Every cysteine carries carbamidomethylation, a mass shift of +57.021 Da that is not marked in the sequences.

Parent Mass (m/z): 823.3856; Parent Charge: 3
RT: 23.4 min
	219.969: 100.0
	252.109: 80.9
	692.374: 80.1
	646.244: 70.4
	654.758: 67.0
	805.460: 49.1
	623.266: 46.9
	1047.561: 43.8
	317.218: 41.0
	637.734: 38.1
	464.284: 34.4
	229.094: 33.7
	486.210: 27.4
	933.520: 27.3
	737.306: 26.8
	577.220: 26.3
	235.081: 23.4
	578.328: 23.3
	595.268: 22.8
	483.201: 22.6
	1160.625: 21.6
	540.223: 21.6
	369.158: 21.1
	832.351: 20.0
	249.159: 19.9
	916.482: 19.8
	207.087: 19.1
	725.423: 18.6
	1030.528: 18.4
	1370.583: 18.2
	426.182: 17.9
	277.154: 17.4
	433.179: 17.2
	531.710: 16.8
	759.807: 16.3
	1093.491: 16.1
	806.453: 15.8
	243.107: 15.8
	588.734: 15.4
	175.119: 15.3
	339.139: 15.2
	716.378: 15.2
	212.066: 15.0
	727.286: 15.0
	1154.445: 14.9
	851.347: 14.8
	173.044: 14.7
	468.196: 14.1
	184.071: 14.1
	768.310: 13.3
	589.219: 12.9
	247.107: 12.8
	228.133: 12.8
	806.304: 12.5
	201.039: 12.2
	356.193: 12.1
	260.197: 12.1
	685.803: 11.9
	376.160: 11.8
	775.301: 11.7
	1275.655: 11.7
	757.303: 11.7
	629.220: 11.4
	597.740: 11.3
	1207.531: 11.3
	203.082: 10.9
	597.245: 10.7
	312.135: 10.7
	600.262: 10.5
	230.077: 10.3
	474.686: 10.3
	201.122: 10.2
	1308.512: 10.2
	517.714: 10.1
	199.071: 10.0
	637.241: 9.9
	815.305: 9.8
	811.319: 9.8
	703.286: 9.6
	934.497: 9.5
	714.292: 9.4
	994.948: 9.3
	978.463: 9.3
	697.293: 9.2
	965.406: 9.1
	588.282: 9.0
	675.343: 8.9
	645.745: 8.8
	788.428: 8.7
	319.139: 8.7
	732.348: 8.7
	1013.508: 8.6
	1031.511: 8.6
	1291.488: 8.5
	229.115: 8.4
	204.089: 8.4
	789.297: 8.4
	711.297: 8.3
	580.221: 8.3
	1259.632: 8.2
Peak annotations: 228.133: internal-LN, 229.094: internal-NN, 230.077: internal-ND, 235.081: b2-NH3, 243.107: internal-NQ, 252.109: b2, 260.197: y2, 312.135: b5++, 317.218: y3, 319.139: internal-NFG, 339.139: b3, 356.193: internal-LNQ, 369.158: b6++, 376.160: internal-NNF, 426.182: b7++, 433.179: internal-NNFG, 464.284: y4, 468.196: b4-H2O, 474.686: b8-NH3++, 483.201: b8++, 486.210: b4, 531.710: b9-NH3++, 540.223: b9++, 578.328: y5, 588.734: b10-NH3++, 595.268: a5, 597.245: b10++, 623.266: b5, 645.745: b11-H2O++, 646.244: b11-NH3++, 654.758: b11++, 675.343: y6-NH3, 692.374: y6, 711.297: b12++, 737.306: b6, 759.807: b13-NH3++, 768.310: b13++, 788.428: y7-NH3, 805.460: y7, 832.351: b14++, 851.347: b7, 916.482: y8-NH3, 933.520: y8, 965.406: b8, 1030.528: y9-NH3, 1047.561: y9, 1160.625: y10, 1275.655: y11, 1291.488: b11-NH3, 1308.512: b11
Leading candidate: HNSFHNNNNNDLNQINNFGIK
Certainty: 99%
Other possibilities: none
Modified residues: none
Formula: C104H154N36O35
Matched intensity: 62%
Backbone bonds with an ion: 18 of 20
From protein: Erythrocyte membrane-associated antigen (PF3D7_0703500, Q8IC35)
Neutral mass: 2467.135 Da
Order not shown by the fragments: H1-N2, I20-K21

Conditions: This one is from Plasmodium falciparum 3D7. Proteins were digested with trypsin. The spectra come from Q Exactive HF, and fragmentation was by HCD.